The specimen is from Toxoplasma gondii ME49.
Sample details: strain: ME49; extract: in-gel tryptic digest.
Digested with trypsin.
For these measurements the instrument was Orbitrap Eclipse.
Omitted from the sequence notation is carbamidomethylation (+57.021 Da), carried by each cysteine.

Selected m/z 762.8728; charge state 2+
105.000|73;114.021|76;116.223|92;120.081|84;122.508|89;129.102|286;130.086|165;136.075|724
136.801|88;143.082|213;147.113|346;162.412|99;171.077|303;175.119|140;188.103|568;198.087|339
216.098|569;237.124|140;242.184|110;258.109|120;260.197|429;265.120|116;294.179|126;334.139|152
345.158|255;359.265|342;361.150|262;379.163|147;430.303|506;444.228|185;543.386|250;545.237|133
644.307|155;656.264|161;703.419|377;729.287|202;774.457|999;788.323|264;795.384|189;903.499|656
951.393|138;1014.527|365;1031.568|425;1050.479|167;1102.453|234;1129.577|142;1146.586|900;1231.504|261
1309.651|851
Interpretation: NTYDQEACLAVLK
Posterior probability: 0.99
Mods: only the fixed ones
Formula: C65H105N17O23S
Monoisotopic mass: 1523.7290 Da
Precursor mass error: +1.3 ppm
Matched intensity: 74%
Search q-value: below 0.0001
Protein: Eukaryotic translation initiation factor 3 subunit K (TGME49_262040, A0A125YTI0)
Order not shown by the fragments: N1-T2
Fragment annotation:
147.11,y(1)+ +K
260.20,y(2)+ +L
359.27,y(3)+ +V
430.30,y(4)+ +A
543.39,y(5)+ +L
703.42,y(6)+ +C
774.46,y(7)+ +A
903.50,y(8)+ +E
1031.57,y(9)+ +Q
1146.59,y(10)+ +D
1309.65,y(11)+ +Y
216.10,b(2)+ +NT
379.16,b(3)+ +Y
129.10,y(1)-H2O+
130.09,y(1)-NH3+
1014.53,y(9)-NH3+
198.09,b(2)-H2O+
361.15,b(3)-H2O+
188.10,a(2)+
237.12,int(TY-CO)
258.11,int(QE)
265.12,int(TY)
345.16,int(ACL)
444.23,int(CLAV)
136.08,imm Y